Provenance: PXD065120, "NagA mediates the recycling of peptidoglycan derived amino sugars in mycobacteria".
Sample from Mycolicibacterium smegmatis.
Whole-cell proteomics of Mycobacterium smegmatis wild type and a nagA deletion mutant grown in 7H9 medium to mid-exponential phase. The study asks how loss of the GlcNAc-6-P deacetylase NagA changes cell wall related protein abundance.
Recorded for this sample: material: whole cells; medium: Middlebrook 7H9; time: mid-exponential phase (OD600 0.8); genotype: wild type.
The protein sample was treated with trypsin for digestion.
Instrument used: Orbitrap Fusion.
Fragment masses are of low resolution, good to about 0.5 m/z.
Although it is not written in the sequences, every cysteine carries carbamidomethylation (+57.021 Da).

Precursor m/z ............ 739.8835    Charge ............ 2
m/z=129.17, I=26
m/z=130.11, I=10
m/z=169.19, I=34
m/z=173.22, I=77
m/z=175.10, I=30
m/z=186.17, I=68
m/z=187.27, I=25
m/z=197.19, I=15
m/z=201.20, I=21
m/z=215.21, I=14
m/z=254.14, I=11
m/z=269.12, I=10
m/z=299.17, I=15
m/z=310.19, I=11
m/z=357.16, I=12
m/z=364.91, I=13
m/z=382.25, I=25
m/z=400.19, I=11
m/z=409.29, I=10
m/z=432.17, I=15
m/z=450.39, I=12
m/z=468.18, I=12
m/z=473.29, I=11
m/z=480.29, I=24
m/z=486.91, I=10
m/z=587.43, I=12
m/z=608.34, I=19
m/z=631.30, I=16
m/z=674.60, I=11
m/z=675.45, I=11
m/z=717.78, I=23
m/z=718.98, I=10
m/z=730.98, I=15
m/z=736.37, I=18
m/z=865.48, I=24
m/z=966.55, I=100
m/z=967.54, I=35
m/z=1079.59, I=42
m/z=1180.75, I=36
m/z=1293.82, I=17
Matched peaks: 175.10: y1, 409.29: y3, 480.29: y4, 608.34: y5, 736.37: y6, 865.48: y7, 966.55: y8, 1079.59: y9, 1180.75: y10, 1293.82: y11, 186.17: b2, 299.17: b3, 400.19: b4, 169.19: b2-NH3, 382.25: b4-H2O, 730.98: parent-H2O++, 967.54: y8 M+1
Candidates:
- GQLTITEQQAYAR [0.99]
Elemental formula: C63H103N19O22
Precursor mass error: -0.0 ppm
Share of listed intensity explained: 58%
Backbone bonds with an ion: 10 of 12
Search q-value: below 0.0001
From protein: NADH:ubiquinone reductase (non-electrogenic) (ndh, A0QYD6)
Order taken from the database: G1-Q2, Y11-A12